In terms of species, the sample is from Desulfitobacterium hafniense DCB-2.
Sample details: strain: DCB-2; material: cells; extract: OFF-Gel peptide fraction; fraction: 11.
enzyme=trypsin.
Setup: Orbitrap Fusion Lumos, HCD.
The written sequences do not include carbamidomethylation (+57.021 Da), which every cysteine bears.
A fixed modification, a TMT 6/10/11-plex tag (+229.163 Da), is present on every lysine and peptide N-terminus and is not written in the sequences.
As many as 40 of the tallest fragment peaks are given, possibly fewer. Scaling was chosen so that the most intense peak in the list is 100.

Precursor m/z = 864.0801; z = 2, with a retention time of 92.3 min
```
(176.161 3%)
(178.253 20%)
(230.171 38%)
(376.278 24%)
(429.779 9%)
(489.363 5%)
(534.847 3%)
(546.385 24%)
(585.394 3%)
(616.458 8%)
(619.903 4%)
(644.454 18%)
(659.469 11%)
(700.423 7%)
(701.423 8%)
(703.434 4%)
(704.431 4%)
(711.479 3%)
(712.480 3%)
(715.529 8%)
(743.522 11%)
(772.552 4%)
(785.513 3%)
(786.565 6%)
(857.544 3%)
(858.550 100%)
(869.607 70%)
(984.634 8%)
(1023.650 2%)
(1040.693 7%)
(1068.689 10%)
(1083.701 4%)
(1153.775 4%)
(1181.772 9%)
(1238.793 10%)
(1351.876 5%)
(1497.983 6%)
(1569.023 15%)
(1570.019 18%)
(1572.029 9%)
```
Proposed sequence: GKVDPLLGLK
Reliability: 99%
Molecular formula: C72[13C]12H146N15[15N]3O19
Calculated monoisotopic mass: 1726.1325 Da
Mass error: +7.6 ppm
Explained intensity: 75%
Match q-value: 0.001
Species: Desulfitobacterium hafniense
Neutral mass: 1726.146 Da
Fragment matches: 376.278 = y_1, 489.363 = y_2, 546.385 = y_3, 659.469 = y_4, 772.552 = y_5, 869.607 = y_6, 984.634 = y_7, 1083.701 = y_8, 644.454 = b_2, 743.522 = b_3, 858.550 = b_4, 1068.689 = b_6, 534.847 = b_6^2+, 1181.772 = b_7, 1238.793 = b_8, 619.903 = b_8^2+, 1351.876 = b_9, 616.458 = a_2, 715.529 = a_3, 1040.693 = a_6, 1153.775 = a_7, 230.171 = whole tag